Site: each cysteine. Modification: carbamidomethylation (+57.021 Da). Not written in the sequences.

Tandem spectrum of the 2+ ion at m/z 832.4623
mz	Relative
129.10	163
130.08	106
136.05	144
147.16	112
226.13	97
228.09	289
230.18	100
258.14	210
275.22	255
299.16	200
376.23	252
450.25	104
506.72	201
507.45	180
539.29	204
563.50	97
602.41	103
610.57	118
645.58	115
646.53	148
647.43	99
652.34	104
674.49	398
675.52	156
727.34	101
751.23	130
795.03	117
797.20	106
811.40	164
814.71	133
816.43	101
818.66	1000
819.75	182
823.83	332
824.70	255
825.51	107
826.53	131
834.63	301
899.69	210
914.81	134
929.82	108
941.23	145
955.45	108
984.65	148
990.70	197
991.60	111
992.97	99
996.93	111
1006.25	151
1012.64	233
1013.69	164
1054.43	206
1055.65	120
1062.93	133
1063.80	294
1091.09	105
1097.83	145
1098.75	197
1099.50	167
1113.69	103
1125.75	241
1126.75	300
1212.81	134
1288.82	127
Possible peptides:
1) RFSPSVPQLLYTQK (almost certain)
Modifications: none; Calculated monoisotopic mass: 1662.9093 Da; Precursor mass error: +0.4 ppm; Cleavages seen: 7 of 13; Measured neutral mass: 1662.910 Da; Residues the ladder does not order: R1-V6, P7-Q8
What each peak is: [(147.16, "y1"), (275.22, "y2"), (376.23, "y3"), (539.29, "y4"), (652.34, "y5"), (990.70, "y8"), (674.49, "b6"), (899.69, "b8"), (1012.64, "b9"), (1125.75, "b10"), (1288.82, "b11"), (646.53, "a6"), (984.65, "a9"), (129.10, "y1-18 or a1"), (823.83, "precursor-18^2"), (136.05, "immonium Y"), (675.52, "b6 13C"), (991.60, "y8 13C"), (1013.69, "b9 13C")]

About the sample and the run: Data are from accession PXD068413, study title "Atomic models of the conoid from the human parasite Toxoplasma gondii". Species sampled: Toxoplasma gondii. Proteins were proteolysed with trypsin. The instrument in this experiment was Orbitrap Eclipse. Fragments were measured at unit resolution, so match them within 0.5 m/z.